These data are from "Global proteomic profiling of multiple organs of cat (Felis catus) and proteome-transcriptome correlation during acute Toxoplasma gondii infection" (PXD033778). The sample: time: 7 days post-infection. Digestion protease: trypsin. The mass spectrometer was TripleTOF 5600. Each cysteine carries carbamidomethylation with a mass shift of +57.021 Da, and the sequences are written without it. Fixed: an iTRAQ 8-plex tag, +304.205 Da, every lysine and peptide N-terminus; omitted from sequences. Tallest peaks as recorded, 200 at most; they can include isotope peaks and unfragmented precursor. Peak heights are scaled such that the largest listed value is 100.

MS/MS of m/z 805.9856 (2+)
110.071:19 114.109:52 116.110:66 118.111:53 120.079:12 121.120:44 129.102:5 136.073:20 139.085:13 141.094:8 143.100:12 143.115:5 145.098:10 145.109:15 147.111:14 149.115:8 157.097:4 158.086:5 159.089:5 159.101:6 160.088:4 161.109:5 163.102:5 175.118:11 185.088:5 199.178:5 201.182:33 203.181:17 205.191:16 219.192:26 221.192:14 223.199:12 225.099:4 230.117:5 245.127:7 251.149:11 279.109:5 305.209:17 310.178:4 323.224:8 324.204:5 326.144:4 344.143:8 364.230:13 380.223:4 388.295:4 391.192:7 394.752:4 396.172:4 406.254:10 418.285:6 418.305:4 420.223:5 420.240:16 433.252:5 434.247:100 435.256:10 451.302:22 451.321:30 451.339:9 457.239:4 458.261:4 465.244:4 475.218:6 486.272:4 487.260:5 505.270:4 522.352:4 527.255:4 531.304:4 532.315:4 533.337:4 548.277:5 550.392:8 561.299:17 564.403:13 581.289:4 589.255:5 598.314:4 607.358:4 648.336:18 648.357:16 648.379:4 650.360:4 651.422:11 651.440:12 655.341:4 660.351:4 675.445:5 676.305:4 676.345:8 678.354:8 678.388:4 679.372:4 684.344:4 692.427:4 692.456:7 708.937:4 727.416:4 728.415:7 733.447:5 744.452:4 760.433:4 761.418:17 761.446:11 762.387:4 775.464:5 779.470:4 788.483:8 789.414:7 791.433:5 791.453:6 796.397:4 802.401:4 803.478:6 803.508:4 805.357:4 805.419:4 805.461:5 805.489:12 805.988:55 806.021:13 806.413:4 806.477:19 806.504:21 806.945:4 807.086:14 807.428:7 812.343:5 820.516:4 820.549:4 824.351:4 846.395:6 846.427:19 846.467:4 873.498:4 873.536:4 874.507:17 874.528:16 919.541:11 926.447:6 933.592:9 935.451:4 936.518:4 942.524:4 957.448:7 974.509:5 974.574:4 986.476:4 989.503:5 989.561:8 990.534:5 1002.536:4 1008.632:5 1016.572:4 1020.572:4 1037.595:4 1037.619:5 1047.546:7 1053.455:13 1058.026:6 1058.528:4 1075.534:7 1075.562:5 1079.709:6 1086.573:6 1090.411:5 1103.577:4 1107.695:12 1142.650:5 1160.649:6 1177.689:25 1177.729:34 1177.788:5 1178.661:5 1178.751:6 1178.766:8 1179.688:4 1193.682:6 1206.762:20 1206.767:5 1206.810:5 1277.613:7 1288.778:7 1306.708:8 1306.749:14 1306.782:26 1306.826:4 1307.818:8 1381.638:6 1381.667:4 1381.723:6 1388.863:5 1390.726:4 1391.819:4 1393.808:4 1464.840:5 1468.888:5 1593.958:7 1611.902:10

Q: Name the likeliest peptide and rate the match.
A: {"EPFLQQLK": "almost certain"}

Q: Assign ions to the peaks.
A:
reporter ion 114.109
reporter ion 116.110
reporter ion 118.111
reporter ion 121.120
intact tag 305.209
a1 406.254
b1 434.247
y1 451.321
b2 531.304
y6-NH3++ 532.315
y2 564.403
b3-H2O 660.351
y3-NH3 675.445
y3 692.456
b4 791.453
y4-NH3 803.478
prec++ 805.988
y4 820.516
y5 933.592
b7-H2O 1142.650
b7 1160.649
y7 1177.729

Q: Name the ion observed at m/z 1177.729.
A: The annotation at m/z 1177.729 is y7, which stands for the last 7 residues (PFLQQLK), charge 1+.